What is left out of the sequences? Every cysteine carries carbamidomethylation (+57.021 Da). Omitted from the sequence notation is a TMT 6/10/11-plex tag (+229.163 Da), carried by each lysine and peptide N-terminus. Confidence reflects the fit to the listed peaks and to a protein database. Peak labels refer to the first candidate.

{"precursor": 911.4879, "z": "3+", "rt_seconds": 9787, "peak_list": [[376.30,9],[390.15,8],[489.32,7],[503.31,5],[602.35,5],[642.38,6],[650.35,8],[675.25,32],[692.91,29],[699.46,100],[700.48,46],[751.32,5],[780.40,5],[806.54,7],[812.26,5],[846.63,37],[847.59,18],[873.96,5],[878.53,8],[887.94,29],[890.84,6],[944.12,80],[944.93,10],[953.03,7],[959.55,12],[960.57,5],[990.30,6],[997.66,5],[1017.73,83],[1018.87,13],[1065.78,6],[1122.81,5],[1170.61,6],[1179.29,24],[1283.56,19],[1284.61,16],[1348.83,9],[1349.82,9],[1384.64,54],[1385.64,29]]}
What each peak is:
| m/z | ion |
|---|---|
| 376.30 | y1 +K |
| 489.32 | y2 +L |
| 602.35 | y3 +L |
| 699.46 | y4 +P |
| 846.63 | y5 +F |
| 959.55 | y6 +L |
| 1348.83 | y9 +PEY |
| 675.25 | y9++ |
| 1283.56 | b9 |
| 642.38 | b9++ |
| 1384.64 | b10 +T |
| 692.91 | b10++ |
| 944.12 | b14++ |
| 1017.73 | b15++ +F |
| 1179.29 | b18++ +PLL |
| 878.53 | b13-H2O++ |
| 700.48 | y4 13C |
| 847.59 | y5 13C |
| 960.57 | y6 13C |
| 1284.61 | b9 13C |
| 1349.82 | y9 13C |
| 1385.64 | b10 13C |
ID: FGYDDDLDLTPEYLFPLLK
Confidence in the match: firm, 99%
Modifications: only the fixed ones | Molecular formula: C125[13C]8H196N22[15N]2O37 | Bonds covered: 8 of 18 | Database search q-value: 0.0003 | Source protein: Mitochondrial Rho GTPase 1 (RHOT1, Q8IXI2) | Protein positions: 274-292 | Protein's organism: Homo sapiens

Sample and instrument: This sample is of Homo sapiens origin. Digestion protease: trypsin. Spectra were recorded on Orbitrap Fusion Lumos using CID fragmentation. The fragment scans are low resolution (about ±0.5 m/z).